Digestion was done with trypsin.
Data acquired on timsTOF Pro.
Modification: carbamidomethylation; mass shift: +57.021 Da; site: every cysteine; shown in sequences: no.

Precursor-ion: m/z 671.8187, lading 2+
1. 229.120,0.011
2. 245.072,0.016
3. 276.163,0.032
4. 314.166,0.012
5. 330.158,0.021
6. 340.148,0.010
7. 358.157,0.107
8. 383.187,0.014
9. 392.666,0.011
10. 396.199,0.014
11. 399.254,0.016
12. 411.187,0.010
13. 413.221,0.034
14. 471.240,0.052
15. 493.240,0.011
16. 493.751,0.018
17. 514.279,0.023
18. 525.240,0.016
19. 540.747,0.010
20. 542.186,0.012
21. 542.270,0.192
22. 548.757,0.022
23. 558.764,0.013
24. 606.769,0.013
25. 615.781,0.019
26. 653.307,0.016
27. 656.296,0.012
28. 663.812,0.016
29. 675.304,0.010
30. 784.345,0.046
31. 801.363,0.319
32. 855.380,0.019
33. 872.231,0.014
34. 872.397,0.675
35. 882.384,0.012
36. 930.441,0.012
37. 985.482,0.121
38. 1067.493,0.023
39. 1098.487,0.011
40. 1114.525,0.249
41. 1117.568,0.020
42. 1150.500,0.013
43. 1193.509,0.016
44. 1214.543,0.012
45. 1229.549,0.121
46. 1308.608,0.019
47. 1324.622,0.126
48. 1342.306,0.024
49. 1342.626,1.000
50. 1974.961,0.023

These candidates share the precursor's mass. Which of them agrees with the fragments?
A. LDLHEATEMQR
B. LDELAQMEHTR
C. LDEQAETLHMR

LDELAQMEHTR, candidate B. The matched b and y ions number 3 for A, 14 for B and 6 for C.

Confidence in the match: very high
Marked peaks:
- b2, 229.120
- y2, 276.163
- a3, 330.158
- b3-H2O, 340.148
- b3, 358.157
- y6-NH3^2, 392.666
- y3-NH3, 396.199
- y3, 413.221
- b4, 471.240
- y8^2, 493.240
- y4-NH3, 525.240
- y4, 542.270
- y9-H2O^2, 548.757
- y10-NH3^2, 606.769
- b6-NH3, 653.307
- b7-NH3, 784.345
- y6, 801.363
- y7-NH3, 855.380
- y7, 872.397
- b8, 930.441
- y8, 985.482
- b9, 1067.493
- y9, 1114.525
- b10-H2O, 1150.500
- y10, 1229.549
- precursor, 1342.626